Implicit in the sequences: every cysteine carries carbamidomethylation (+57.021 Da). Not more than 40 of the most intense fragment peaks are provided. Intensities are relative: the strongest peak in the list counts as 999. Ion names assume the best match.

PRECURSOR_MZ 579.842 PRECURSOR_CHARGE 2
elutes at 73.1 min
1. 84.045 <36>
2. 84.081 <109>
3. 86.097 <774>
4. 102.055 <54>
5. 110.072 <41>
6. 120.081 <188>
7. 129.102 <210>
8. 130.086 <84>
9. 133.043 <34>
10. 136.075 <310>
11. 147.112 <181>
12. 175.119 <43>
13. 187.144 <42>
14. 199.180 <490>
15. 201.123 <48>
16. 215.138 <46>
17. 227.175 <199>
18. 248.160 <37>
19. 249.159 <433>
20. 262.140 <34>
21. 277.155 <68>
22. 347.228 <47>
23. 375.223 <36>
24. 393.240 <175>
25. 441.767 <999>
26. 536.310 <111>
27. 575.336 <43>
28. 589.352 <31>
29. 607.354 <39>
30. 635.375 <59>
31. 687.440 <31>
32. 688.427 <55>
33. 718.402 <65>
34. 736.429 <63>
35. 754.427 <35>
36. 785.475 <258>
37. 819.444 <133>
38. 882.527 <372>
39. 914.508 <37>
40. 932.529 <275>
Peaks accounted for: 147.112 is y1 +K, 248.160 is y2 +T, 347.228 is y3 +V, 575.336 is y5 +LD, 688.427 is y6 +L, 785.475 is y7 +P, 393.240 is y7(2+), 882.527 is y8 +P, 441.767 is y8(2+), 277.155 is b2 +YI, 129.102 is y1-H2O, 130.086 is y1-NH3, 249.159 is a2, 199.180 is internal LL-CO, 201.123 is internal VT, 227.175 is internal LL, 536.310 is internal PPLLD, 635.375 is internal PPLLDV, 84.081 is immonium K-NH3, 86.097 is immonium L/I, 136.075 is immonium Y
Peptide call: YIPPLLDVTK
Estimated confidence: confident, 99%
Formula: C56H91N11O15; Theoretical neutral mass: 1157.6696 Da; Intensity explained: 80%; Backbone bonds with an ion: 7 of 9; From protein: Dynein beta chain, ciliary (A0A7M7H569); Position in protein: 2375-2384; Order taken from the database: Y1-I2, L6-D7

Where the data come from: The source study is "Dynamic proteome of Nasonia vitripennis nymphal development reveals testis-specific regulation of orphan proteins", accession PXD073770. The sample comes from Nasonia vitripennis. Proteins were subjected to digestion with trypsin. The spectra were recorded on Q Exactive HF.